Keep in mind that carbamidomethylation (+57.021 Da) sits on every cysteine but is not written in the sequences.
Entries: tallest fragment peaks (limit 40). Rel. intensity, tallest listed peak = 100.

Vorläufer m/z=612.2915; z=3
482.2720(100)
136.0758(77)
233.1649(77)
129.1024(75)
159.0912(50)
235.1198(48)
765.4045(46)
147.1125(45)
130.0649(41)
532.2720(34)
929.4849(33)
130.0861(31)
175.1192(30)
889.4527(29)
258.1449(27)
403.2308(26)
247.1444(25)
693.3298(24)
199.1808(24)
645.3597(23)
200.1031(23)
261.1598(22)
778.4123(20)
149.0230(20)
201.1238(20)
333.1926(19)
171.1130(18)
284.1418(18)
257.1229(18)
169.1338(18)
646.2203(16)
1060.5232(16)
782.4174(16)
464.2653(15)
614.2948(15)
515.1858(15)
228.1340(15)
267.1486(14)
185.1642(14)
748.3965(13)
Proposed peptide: LFFDDHMFHIEGAQK 99%
Modified residues: none
Calculated mass: 1833.8508 Da
Error: +1.0 ppm
Explained intensity: 38%
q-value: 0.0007
Measured neutral mass: 1833.853 Da
Termini: one end was not made by the enzyme
Residues the ladder does not order: L1-F2, F3-H6, G12-Q14
Peak labels:
482.2720(100) = unassigned
136.0758(77) = unassigned
233.1649(77) = a(2)
129.1024(75) = y(1)-H2O
159.0912(50) = unassigned
235.1198(48) = unassigned
765.4045(46) = unassigned
147.1125(45) = y(1)
130.0649(41) = unassigned
532.2720(34) = y(5)
929.4849(33) = y(8)
130.0861(31) = y(1)-NH3
175.1192(30) = unassigned
889.4527(29) = unassigned
258.1449(27) = y(2)-NH3
403.2308(26) = y(4)
247.1444(25) = unassigned
693.3298(24) = unassigned
199.1808(24) = unassigned
645.3597(23) = y(6)
200.1031(23) = unassigned
261.1598(22) = b(2)
778.4123(20) = unassigned
149.0230(20) = unassigned
201.1238(20) = unassigned
333.1926(19) = unassigned
171.1130(18) = unassigned
284.1418(18) = unassigned
257.1229(18) = GAQ internal
169.1338(18) = unassigned
646.2203(16) = unassigned
1060.5232(16) = y(9)
782.4174(16) = y(7)
464.2653(15) = unassigned
614.2948(15) = unassigned
515.1858(15) = FDDH internal
228.1340(15) = unassigned
267.1486(14) = unassigned
185.1642(14) = unassigned
748.3965(13) = unassigned

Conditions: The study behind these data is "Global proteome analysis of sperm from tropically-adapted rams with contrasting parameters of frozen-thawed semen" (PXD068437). Source species: Ovis aries. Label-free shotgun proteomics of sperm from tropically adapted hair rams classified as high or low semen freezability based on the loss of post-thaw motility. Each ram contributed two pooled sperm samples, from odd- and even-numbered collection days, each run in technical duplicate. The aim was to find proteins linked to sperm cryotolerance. Experimental condition: strain: hair sheep. The protease used was trypsin. Data were collected on Q Exactive Plus.